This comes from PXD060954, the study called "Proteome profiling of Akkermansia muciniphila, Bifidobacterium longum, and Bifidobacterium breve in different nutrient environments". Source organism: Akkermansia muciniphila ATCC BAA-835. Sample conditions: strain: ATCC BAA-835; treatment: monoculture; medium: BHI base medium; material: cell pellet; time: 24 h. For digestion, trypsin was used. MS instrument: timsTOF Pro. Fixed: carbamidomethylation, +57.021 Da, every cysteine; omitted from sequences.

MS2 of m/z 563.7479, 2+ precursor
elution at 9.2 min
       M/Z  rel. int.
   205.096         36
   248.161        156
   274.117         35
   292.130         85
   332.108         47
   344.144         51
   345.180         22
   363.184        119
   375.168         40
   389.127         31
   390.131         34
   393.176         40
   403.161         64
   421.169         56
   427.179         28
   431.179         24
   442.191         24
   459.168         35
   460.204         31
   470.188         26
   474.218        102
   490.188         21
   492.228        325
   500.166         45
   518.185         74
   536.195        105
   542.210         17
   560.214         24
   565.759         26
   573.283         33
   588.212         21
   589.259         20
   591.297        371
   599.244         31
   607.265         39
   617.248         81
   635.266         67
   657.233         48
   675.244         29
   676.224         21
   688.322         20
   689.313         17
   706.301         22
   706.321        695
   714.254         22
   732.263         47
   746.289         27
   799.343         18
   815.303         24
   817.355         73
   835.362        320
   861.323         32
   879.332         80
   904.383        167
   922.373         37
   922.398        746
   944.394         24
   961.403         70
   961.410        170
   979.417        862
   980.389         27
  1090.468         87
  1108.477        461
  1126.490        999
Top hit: FGSEDVEDTK
Estimated probability: 99%
Formula: C47H71N11O21 | Theoretical neutral mass: 1125.4826 Da | Bond coverage: 9 of 9 | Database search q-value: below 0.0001 | Source protein: Pyruvate, phosphate dikinase (Amuc_1974, B2UNS1) | Order not fixed by the main ion series: none
Peaks accounted for: 205.10 = b2+; 248.16 = y2+; 274.12 = b3-H2O+; 292.13 = b3+; 332.11 = SED internal; 344.14 = EDV internal; 345.18 = y3-H2O+; 363.18 = y3+; 389.13 = GSED internal; 393.18 = a4+; 403.16 = b4-H2O+; 421.17 = b4+; 459.17 = DVED internal; 474.22 = y4-H2O+; 492.23 = y4+; 518.19 = b5-H2O+; 536.20 = b5+; 573.28 = y5-H2O+; 591.30 = y5+; 607.27 = a6+; 617.25 = b6-H2O+; 635.27 = b6+; 706.32 = y6+; 746.29 = b7-H2O+; 817.36 = y7-H2O+; 835.36 = y7+; 861.32 = b8-H2O+; 879.33 = b8+; 904.38 = y8-H2O+; 922.40 = y8+; 961.41 = y9-H2O+; 979.42 = y9+; 980.39 = b9+; 1126.49 = p+